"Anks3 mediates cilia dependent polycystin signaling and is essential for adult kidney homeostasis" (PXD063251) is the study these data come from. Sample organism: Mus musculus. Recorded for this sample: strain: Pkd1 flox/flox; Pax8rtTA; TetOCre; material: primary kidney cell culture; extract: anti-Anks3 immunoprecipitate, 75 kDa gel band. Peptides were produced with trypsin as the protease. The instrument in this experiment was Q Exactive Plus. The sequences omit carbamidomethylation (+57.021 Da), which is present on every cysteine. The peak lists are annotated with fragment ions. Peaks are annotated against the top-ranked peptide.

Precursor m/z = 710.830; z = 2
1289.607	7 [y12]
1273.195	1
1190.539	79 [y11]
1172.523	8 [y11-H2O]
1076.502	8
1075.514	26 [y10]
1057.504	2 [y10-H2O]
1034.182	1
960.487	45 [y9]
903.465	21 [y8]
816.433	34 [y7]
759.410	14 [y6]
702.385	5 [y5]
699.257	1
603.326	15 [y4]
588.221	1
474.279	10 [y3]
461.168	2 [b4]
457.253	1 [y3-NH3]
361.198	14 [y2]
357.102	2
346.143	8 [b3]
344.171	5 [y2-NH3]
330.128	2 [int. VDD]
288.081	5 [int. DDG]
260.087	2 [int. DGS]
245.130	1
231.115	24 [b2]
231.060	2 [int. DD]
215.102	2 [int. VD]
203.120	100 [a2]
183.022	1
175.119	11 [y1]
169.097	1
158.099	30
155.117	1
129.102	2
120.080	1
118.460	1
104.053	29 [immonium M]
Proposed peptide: MVDDGSGGVEIWR (prob. 0.99)
Molecular formula: C60H93N17O21S
Theoretical neutral mass: 1419.6453 Da
Taxon: Mus musculus
Peptide ends: one end was not made by the enzyme